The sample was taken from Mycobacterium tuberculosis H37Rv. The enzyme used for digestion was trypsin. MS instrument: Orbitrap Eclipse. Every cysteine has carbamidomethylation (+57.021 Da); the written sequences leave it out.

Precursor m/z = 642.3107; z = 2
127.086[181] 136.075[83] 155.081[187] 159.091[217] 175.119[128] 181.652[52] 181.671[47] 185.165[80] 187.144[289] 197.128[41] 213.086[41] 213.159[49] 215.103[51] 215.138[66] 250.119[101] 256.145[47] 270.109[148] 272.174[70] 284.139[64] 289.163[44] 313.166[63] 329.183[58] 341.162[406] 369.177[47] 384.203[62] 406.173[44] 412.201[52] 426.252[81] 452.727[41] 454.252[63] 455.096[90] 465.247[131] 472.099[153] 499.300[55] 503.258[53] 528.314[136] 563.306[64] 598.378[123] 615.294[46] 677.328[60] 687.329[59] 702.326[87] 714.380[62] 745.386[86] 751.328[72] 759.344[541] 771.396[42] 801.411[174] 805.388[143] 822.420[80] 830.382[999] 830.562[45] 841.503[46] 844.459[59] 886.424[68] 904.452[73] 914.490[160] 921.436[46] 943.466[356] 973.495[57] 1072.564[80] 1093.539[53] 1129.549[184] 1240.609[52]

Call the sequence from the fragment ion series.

The precursor has m/z 642.3107 and charge 2+, which gives a neutral mass of 1282.607 Da.

y fragments, read from the C-terminus, starting with one water and one proton (19.018):
y1 175.119: +156.101 = R
y 289.163: +114.044 = perhaps N, or G + G
y 615.294: +326.131 = perhaps Y + Y
y 702.326: +87.032 = S
y 759.344: +57.018 = G
y 830.382: +71.038 = A
y 943.466: +113.084 = L/I
y 1129.549: +186.083 = W
From the final y ion to the full peptide (MH+): 154.07 = a gap (could be G + P, in either order)

b series, N-terminal end first, starting from the mass of a proton (1.007):
b2 155.081: +154.074 = a gap (could be G + P, in either order)
b3 341.162: +186.081 = W
b4 454.252: +113.090 = L/I

These steps get as far as [154.074]WLAGS[326.131][114.044]R, leaving the gaps open. Any L could be I.

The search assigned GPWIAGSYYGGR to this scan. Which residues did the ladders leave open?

GP weighs 154.074, for the gap of 154.074.
YY weighs 326.127, for the gap of 326.131.
GG weighs 114.043, for the gap of 114.044.
Whole peptide: calculated 1282.609 Da, measured 1282.607.

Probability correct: 99%
Interpreted peaks:
127.09  a2
136.08  Y immonium
155.08  b2
159.09  W immonium
175.12  y1
256.15  internal PW-CO
284.14  internal PW
289.16  y3
313.17  a3
329.18  internal IAGS
341.16  b3
426.25  a4
454.25  b4
615.29  y5
702.33  y6
759.34  y7
830.38  y8
943.47  y9
1129.55  y10
Likely also present: HVEVPDQVVAVGDDAM[Oxidation]VK, 3+, precursor 641.99. Ions: b4 465.25, b6 677.33, y7 751.33, b7 805.39, b8 904.45, y9 921.44